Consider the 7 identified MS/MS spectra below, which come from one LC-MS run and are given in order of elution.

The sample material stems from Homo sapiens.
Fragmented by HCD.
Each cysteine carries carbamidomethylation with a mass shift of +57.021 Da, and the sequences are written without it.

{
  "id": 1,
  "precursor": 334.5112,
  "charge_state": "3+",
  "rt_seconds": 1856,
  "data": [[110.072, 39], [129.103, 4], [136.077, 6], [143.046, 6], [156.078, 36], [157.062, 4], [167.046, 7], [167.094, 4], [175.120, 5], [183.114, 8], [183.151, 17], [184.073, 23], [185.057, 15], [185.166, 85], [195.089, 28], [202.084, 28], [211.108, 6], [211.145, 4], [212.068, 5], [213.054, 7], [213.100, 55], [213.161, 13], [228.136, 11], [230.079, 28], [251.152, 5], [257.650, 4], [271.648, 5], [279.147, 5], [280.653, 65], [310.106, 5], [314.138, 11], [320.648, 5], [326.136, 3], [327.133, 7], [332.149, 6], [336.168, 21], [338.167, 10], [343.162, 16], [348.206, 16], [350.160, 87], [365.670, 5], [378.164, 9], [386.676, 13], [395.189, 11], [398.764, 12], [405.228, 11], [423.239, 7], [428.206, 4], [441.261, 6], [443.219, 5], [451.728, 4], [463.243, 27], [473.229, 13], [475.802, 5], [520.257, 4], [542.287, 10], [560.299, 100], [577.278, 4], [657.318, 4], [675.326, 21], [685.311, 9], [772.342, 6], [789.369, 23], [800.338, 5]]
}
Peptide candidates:
1. VINDPIHGH - 0.99
Peak assignments:
immonium H: 110.072
y1: 156.078
int(PI-CO): 183.151
a2: 185.166
y2-H2O: 195.089
int(ND-CO): 202.084
int(PI): 211.145
y2: 213.100
b2: 213.161
int(IN): 228.136
int(ND): 230.079
int(IH): 251.152
y5^2: 280.653
int(NDP): 327.133
y3-H2O: 332.149
y6^2: 338.167
int(IND): 343.162
int(PIH): 348.206
y3: 350.160
y7-NH3^2: 386.676
y7^2: 395.189
int(PIHG): 405.228
y8-NH3^2: 443.219
y8^2: 451.728
y4: 463.243
y5: 560.299
y6-H2O: 657.318
y6: 675.326
y7-NH3: 772.342
y7: 789.369

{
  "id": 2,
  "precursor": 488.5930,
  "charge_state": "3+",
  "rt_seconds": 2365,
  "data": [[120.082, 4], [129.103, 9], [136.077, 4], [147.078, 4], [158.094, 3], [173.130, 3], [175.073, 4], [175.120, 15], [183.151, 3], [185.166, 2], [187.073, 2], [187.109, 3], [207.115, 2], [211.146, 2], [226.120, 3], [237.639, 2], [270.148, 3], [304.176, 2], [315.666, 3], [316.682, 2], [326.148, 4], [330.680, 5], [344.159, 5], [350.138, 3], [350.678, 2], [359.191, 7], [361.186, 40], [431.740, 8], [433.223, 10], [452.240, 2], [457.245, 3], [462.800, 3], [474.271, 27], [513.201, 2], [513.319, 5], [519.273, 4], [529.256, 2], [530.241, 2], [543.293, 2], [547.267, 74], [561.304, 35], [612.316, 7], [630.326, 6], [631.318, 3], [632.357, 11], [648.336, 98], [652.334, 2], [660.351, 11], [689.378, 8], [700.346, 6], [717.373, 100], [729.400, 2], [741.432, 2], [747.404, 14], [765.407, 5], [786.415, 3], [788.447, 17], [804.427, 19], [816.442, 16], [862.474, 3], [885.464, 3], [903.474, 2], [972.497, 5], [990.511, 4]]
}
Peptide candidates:
1. RFENLGVSSLGER - 0.99
Peak assignments:
immonium F: 120.082
int(SS-CO): 147.078
y1-NH3: 158.094
int(SS): 175.073
y1: 175.120
int(GE): 187.073
int(VS): 187.109
y4^2: 237.639
b2: 304.176
y6-H2O^2: 315.666
b5^2: 330.680
y3-NH3: 344.159
b6-NH3^2: 350.678
b6^2: 359.191
y3: 361.186
b3: 433.223
b8^2: 452.240
y4-NH3: 457.245
y4: 474.271
a4: 519.273
b4-H2O: 529.256
b4-NH3: 530.241
y5-H2O: 543.293
b4: 547.267
y5: 561.304
y6-H2O: 630.326
a5: 632.357
y6: 648.336
b5: 660.351
a6: 689.378
b6-NH3: 700.346
b6: 717.373
y7-H2O: 729.400
y7: 747.404
y8-H2O: 786.415
a7: 788.447
y8: 804.427
b7: 816.442
b8-H2O: 885.464
b8: 903.474
b9-H2O: 972.497
b9: 990.511

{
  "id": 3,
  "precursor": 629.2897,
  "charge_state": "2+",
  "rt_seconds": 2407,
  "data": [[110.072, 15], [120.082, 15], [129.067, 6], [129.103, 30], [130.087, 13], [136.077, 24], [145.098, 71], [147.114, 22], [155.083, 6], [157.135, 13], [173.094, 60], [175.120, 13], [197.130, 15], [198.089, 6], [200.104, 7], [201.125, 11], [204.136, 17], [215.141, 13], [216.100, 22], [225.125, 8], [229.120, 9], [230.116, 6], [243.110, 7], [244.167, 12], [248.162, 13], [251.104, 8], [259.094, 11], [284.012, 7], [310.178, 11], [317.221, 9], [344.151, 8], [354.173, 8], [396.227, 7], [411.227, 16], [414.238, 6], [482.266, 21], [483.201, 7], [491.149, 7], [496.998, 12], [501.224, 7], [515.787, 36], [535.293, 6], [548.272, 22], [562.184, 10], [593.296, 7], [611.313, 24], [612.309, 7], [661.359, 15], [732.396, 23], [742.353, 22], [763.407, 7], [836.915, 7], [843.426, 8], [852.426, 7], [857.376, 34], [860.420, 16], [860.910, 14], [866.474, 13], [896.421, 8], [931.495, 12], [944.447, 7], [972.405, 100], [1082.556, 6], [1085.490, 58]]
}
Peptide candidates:
1. TAIDDMEAYTK - 0.99
Peak assignments:
y1-H2O: 129.103
y1-NH3: 130.087
immonium Y: 136.077
a2: 145.098
y1: 147.114
b2-H2O: 155.083
b2: 173.094
int(ID-CO): 201.125
int(ID): 229.120
y2: 248.162
int(IDD): 344.151
y3: 411.227
y4: 482.266
int(DDME): 491.149
y5-H2O: 593.296
y5: 611.313
y6: 742.353
y7: 857.376
y8: 972.405
y9: 1085.490

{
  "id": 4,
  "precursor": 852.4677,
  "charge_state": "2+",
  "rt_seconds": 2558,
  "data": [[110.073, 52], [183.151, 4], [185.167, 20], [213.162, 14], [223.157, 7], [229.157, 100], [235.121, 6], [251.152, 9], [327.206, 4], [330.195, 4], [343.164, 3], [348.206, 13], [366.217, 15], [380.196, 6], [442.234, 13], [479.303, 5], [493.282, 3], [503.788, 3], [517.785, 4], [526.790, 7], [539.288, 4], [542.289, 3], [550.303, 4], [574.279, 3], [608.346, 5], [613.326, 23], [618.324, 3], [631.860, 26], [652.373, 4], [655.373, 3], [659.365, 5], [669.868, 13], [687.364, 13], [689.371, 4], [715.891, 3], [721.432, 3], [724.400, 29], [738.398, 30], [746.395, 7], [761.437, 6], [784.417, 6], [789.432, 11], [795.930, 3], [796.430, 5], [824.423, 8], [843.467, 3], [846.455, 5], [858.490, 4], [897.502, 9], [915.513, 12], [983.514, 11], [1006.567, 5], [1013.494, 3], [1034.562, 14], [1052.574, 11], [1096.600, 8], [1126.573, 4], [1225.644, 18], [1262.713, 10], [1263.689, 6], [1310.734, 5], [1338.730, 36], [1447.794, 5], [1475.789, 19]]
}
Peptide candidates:
1. VINDPIHGHIELHPL - 0.99
Peak assignments:
immonium H: 110.073
a2: 185.167
b2: 213.162
int(IH-CO): 223.157
y2: 229.157
int(HP): 235.121
int(IH): 251.152
b3: 327.206
int(IND): 343.164
y3-H2O: 348.206
y3: 366.217
int(HIE): 380.196
b4: 442.234
y4: 479.303
int(HIEL): 493.282
y9-H2O^2: 517.785
y9^2: 526.790
b5: 539.288
int(PIHGH): 542.289
y5: 608.346
b11^2: 613.326
y11^2: 631.860
b6: 652.373
int(PIHGHI): 655.373
b12^2: 669.868
y12^2: 689.371
y6: 721.432
b13^2: 738.398
y13^2: 746.395
a7: 761.437
b7: 789.432
precursor-H2O^2: 843.467
b8: 846.455
y7: 858.490
y8-H2O: 897.502
y8: 915.513
b9: 983.514
y9-H2O: 1034.562
y9: 1052.574
b10: 1096.600
b11: 1225.644
y11: 1262.713
a12: 1310.734
b12: 1338.730
a13: 1447.794
b13: 1475.789

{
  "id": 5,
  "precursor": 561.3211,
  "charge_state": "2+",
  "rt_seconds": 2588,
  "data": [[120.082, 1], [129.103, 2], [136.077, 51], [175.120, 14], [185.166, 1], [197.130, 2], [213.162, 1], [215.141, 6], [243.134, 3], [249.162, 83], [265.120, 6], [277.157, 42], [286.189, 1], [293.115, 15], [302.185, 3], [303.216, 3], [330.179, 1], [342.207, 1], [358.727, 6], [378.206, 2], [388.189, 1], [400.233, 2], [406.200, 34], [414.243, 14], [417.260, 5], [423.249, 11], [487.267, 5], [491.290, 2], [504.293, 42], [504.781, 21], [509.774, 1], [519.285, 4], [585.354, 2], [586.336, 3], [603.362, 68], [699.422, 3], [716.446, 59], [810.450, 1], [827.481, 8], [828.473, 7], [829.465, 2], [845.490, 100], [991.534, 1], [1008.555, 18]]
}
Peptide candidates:
1. LYEIVSNKR - 0.99
Peak assignments:
immonium Y: 136.077
y1: 175.120
int(IV-CO): 185.166
int(IV): 213.162
int(EI-CO): 215.141
int(EI): 243.134
a2: 249.162
int(YE-CO): 265.120
b2: 277.157
y2-NH3: 286.189
int(YE): 293.115
y5^2: 302.185
y2: 303.216
int(SNK): 330.179
int(EIV): 342.207
y6^2: 358.727
a3: 378.206
b3-H2O: 388.189
y3-NH3: 400.233
b3: 406.200
y7-H2O^2: 414.243
y3: 417.260
y7^2: 423.249
y4-NH3: 487.267
a4: 491.290
y4: 504.293
y8^2: 504.781
b4: 519.285
y5-H2O: 585.354
y5-NH3: 586.336
y5: 603.362
y6-NH3: 699.422
y6: 716.446
y7-H2O: 827.481
y7: 845.490
y8-NH3: 991.534
y8: 1008.555

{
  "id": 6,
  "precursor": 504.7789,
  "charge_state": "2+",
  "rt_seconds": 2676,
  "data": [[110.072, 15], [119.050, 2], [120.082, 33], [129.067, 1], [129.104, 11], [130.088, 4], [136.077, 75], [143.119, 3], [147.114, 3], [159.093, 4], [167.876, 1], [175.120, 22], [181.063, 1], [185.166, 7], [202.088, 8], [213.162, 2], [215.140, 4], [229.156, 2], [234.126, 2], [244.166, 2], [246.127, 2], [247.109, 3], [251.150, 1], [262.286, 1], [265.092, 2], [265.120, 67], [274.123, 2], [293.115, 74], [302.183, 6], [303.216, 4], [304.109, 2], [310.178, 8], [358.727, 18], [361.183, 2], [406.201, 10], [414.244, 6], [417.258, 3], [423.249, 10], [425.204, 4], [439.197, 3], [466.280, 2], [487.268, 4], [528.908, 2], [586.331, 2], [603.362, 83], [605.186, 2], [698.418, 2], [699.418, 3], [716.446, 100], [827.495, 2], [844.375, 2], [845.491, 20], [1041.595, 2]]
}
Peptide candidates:
1. YEIVSNKR - 0.99
Peak assignments:
immonium Y: 136.077
y1: 175.120
int(IV-CO): 185.166
int(IV): 213.162
a2: 265.120
b2: 293.115
y5^2: 302.183
y2: 303.216
y6^2: 358.727
b3: 406.201
y7-H2O^2: 414.244
y3: 417.258
y7^2: 423.249
y4-NH3: 487.268
y5-NH3: 586.331
y5: 603.362
y6-NH3: 699.418
y6: 716.446
y7: 845.491

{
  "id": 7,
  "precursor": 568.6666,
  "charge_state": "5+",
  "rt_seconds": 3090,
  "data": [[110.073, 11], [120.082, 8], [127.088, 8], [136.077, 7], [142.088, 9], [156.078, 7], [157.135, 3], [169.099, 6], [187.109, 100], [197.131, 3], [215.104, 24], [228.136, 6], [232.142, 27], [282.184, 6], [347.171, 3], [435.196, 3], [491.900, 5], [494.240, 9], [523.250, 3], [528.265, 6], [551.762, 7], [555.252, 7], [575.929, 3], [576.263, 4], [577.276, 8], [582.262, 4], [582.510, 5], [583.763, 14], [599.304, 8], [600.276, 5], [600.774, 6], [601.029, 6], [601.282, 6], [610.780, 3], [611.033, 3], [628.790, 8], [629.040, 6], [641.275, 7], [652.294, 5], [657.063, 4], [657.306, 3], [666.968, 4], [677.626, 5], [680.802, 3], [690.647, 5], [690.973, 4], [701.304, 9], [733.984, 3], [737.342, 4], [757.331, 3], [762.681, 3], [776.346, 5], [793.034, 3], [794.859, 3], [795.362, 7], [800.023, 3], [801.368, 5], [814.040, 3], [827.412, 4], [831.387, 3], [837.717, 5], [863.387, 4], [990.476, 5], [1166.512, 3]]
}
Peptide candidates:
1. VLCVQIAGLCHDLGHGPFSHM(ox)FDGR - 0.90
Peak assignments:
immonium H: 110.073
immonium F: 120.082
y2: 232.142
y3: 347.171
y11^3: 435.196
y13^3: 491.900
y4: 494.240
y9-CH4SO^2: 523.250
y10-CH4SO^2: 551.762
y9^2: 555.252
y15^3: 575.929
y15^3 iso1: 576.263
y5-CH4SO: 577.276
y10^2: 583.763
y5: 641.275
y11^2: 652.294
y17^3: 666.968
y12^2: 680.802
y13^2: 737.342
y14^2: 794.859
y7-CH4SO: 801.368
y15-CH4SO^2: 831.387
y15^2: 863.387
y10: 1166.512